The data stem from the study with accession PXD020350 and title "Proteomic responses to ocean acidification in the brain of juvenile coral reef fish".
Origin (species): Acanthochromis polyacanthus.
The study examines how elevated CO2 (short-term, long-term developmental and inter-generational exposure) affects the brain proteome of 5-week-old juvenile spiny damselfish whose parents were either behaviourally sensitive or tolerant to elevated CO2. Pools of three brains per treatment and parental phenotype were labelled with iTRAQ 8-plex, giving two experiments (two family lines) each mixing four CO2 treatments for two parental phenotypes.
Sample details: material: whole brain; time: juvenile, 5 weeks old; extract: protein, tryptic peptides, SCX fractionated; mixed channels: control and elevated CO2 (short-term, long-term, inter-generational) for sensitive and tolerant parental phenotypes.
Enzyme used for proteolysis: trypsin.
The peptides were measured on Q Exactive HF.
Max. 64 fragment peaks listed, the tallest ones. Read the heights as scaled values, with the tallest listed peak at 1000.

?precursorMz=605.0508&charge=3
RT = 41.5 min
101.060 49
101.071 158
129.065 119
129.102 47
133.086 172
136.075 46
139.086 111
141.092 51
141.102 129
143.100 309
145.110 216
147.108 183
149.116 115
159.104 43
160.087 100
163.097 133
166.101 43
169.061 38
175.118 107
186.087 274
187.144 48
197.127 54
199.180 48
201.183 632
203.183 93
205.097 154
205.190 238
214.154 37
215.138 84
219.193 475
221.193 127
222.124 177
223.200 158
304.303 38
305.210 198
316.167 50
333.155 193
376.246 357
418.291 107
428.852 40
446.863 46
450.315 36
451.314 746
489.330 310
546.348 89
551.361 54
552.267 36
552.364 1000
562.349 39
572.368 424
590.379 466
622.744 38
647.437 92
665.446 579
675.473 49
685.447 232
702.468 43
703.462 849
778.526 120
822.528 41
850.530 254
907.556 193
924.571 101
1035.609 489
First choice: [+304.2054]-ALTLFGQLLTK[+304.2054]
Match confidence: 99%
Also possible: none close
Modified residues: an iTRAQ 8-plex tag on the N-terminus and an iTRAQ 8-plex tag on K11 | Elemental formula: C71[13C]14H145N19[15N]2O21 | Calculated mass: 1812.1334 Da | Error: -1.6 ppm | Bond coverage: 10 of 10 | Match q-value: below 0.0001 | Stretches of unproven order: none
Identified fragments: {"y2": 552.364, "b4": 703.462, "y1": 451.314, "y3": 665.446, "b7": 1035.609, "b3": 590.379, "b3-H2O": 572.368, "b1": 376.246, "b2": 489.330, "int(GQ)": 186.087, "b5": 850.530, "b4-H2O": 685.447, "intact tag": 305.210, "b6": 907.556, "int(FGQ)": 333.155, "immonium Q": 101.071, "int(FG)": 205.097, "y4": 778.526, "y3-H2O": 647.437, "int(LT)": 215.138, "int(LT-H2O)": 197.127, "int(LT-CO)": 187.144}